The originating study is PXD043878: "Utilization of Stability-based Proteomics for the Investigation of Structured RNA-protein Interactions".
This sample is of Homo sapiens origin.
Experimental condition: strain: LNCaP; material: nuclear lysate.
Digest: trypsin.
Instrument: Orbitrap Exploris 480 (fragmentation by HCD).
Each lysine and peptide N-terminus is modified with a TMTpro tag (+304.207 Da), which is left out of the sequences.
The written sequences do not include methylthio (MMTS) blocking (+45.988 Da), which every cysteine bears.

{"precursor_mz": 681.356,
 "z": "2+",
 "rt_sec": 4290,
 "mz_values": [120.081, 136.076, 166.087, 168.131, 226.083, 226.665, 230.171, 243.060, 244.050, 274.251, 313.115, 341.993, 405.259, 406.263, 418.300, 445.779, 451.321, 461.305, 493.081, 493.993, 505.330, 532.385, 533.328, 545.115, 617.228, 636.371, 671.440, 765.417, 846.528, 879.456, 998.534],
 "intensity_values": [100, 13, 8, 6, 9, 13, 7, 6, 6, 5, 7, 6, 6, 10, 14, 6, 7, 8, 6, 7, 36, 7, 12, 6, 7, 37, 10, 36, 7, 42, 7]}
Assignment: TVMENFVAF (0.99)
Elemental formula: C57[13C]7H97N11[15N]2O17S; Calculated monoisotopic mass: 1360.7022 Da; Bond coverage: 6 of 8; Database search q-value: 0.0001; Protein match: Albumin (ALB, P02769); Residues: 569-577; Precursor neutral mass: 1360.697 Da
What each peak is: immonium F = 120.08; y1 = 166.09; b1 = 406.26; b2 = 505.33; b3 = 636.37; b4 = 765.42; b5 = 879.46